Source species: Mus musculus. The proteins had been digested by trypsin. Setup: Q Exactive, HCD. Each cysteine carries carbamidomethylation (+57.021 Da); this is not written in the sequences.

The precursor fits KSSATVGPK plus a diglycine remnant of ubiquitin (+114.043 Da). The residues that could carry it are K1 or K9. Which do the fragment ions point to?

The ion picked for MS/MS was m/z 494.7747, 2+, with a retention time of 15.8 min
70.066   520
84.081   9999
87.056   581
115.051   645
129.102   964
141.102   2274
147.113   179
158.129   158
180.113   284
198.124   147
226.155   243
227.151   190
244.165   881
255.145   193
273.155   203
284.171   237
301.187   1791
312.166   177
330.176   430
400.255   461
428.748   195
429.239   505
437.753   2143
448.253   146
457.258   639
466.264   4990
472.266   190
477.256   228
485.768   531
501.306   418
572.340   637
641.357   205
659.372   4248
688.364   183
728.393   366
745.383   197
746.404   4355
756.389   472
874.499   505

K1 is the site: K[GG]SSATVGPK. K1, not K9, is consistent with y3 at 301.187, y7 at 659.372 and y8 at 746.404.

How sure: near certain, 99%
Fragment ions:
- 147.11: y1
- 244.17: y2
- 301.19: y3
- 400.26: y4
- 501.31: y5
- 572.34: y6
- 659.37: y7
- 746.40: y8
- 330.18: b2
- 688.36: b6
- 745.38: b7
- 129.10: y1-H2O
- 226.16: y2-H2O
- 641.36: y7-H2O
- 728.39: y8-H2O
- 312.17: b2-H2O
- 485.77: precursor-H2O^2
- 70.07: P immonium
- 84.08: K-NH3 immonium